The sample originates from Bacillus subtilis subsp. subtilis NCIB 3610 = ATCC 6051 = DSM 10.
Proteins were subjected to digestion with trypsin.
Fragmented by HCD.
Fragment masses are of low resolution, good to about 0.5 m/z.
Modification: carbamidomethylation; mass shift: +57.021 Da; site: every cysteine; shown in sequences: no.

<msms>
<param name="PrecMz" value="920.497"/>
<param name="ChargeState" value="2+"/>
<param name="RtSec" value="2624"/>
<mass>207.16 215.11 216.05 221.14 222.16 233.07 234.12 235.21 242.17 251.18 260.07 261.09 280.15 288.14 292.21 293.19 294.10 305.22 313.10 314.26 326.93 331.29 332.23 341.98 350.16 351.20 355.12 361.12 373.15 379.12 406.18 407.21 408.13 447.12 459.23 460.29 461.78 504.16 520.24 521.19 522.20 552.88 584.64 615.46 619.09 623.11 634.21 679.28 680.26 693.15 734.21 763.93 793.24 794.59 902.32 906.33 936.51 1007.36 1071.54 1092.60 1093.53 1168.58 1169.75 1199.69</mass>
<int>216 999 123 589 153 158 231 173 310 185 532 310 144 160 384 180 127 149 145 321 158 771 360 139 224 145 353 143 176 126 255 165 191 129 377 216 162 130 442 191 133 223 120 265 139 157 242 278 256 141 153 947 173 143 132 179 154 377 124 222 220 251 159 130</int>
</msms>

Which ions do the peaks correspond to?
y2 +LK 260.07; y4 +PY 520.24; y5 +N 634.21; y9 1092.60; y10(2+) +H 615.46; y13(2+) +PSL 763.93; b2 +TL 215.11; b3 +V 314.26; y2-H2O 242.17; y3-NH3 406.18; y4 13C 521.19

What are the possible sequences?
TLVPSLHSEELNPYLK
Confidence: almost certain, 99%

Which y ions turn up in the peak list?
y2, y4, y5, y9, y10 and y13.

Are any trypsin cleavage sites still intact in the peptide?
No missed cleavages.

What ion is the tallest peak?
The signal at m/z 215.11 corresponds to b2, namely the first 2 residues (TL), charge 1+.

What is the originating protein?
Polyketide synthase PksM (pksM, P40872), residues 765 to 780.